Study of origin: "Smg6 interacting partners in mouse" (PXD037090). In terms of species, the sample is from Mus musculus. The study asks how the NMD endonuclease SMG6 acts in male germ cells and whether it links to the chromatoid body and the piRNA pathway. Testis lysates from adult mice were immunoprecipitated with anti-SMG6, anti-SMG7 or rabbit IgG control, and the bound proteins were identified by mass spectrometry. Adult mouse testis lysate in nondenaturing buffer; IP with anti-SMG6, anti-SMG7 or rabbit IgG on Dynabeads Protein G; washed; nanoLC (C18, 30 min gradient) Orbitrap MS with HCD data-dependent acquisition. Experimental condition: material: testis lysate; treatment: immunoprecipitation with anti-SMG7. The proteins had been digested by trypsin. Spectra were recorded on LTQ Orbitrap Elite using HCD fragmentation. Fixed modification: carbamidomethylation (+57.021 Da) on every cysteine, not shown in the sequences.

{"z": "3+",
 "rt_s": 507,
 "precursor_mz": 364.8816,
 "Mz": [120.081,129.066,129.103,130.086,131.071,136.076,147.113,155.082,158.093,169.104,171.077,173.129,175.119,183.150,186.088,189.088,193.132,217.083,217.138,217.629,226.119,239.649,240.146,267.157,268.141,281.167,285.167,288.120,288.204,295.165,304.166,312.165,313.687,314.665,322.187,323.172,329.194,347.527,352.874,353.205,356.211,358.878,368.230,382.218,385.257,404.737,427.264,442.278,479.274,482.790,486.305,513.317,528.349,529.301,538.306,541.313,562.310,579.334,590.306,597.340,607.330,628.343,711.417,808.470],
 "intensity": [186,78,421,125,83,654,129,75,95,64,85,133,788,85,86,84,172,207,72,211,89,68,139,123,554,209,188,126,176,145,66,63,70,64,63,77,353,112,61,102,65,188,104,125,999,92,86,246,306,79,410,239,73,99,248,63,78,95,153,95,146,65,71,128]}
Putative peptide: QRPPQTPLR [high]
Molecular formula: C47H81N17O13; Calculated monoisotopic mass: 1091.6200 Da; Mass error: +2.7 ppm; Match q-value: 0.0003; Protein's organism: Mus musculus; Measured neutral mass: 1091.623 Da; Residues whose order the peaks leave open: none
What each peak is:
385.257 y3
175.119 y1
268.141 b2-NH3
486.305 y4
479.274 b4
285.167 b2
358.878 precursor-H2O^3
288.204 y2
193.132 y3^2
590.306 b5-NH3
607.330 b5
295.165 b5-H2O^2
808.470 y7
382.218 b3
267.157 b2-H2O
368.230 y3-NH3
579.334 a5
597.340 y5-NH3
158.093 y1-NH3
404.737 y7^2
226.119 int PQ
482.790 y8^2
323.172 int PPQ
711.417 y6
356.211 y6^2